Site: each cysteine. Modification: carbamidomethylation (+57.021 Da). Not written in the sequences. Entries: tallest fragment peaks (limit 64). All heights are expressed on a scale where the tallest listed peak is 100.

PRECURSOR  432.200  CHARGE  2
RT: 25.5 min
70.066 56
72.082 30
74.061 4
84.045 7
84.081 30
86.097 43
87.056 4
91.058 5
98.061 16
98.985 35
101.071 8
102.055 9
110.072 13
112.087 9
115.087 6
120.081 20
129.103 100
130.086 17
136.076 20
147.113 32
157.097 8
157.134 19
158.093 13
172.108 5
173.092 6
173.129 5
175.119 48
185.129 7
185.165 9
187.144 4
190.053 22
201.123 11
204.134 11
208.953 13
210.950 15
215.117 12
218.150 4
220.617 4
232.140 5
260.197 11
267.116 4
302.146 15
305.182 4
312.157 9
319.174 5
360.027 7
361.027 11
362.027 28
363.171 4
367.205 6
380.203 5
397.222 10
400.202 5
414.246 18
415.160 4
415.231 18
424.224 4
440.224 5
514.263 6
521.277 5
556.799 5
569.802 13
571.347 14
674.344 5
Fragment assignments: 147.113 y1 +K, 260.197 y2 +I, 674.344 y6, 190.053 b1 +[Acetyl]-M[Oxidation], 129.103 y1-H2O, 130.086 y1-NH3, 400.202 prec-CH4SO^2, 84.045 imm Q-NH3, 84.081 imm K-NH3, 86.097 imm L/I, 87.056 imm N, 101.071 imm Q
Proposed sequence: [Acetyl]-M[Oxidation]DNQGIK
Match confidence: good, 90%
Mods: acetylation on the N-terminus and oxidation on M1
Explained intensity: 32%
Cleavages seen: 3 of 6
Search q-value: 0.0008
Protein match: 40S ribosomal protein S28 (Esi_0216_0041, D7FRM9)
Precursor neutral mass: 862.385 Da
Order taken from the database: D2-G5

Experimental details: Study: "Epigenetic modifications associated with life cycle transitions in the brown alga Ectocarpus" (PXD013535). This sample is of Ectocarpus siliculosus origin. Proteins were proteolysed with trypsin. Instrument: Q Exactive HF-X (fragmentation by HCD).